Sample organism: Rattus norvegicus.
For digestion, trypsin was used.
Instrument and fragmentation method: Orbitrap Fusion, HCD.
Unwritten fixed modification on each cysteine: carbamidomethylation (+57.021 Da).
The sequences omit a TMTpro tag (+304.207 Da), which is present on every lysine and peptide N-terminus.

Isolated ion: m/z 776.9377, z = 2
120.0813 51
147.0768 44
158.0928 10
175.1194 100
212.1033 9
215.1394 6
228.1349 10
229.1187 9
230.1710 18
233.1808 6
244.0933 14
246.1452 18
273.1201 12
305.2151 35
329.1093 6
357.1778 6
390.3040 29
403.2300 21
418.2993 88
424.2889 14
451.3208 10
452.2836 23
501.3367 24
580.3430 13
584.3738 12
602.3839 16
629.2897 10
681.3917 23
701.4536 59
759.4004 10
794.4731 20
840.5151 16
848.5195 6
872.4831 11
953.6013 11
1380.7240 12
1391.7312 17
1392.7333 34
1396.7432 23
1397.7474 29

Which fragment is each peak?
175.1194 y_1 +R; 403.2300 y_3 +LD; 759.4004 y_6 +LNE; 872.4831 y_7 +L; 452.2836 b_1 +F; 580.3430 b_2 +Q; 681.3917 b_3 +T; 794.4731 b_4 +L; 158.0928 y_1-NH3; 273.1201 y_2-NH3; 629.2897 y_5-NH3; 424.2889 a_1; 357.1778 internal LNE; 120.0813 immonium F; 305.2151 cleaved tag

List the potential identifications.
FQTLLNELDR [99%]

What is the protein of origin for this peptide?
Dishevelled associated activator of morphogenesis 2 (Daam2, A0A0G2K988), residues 253 to 262 (other genes whose proteins hold it: 1).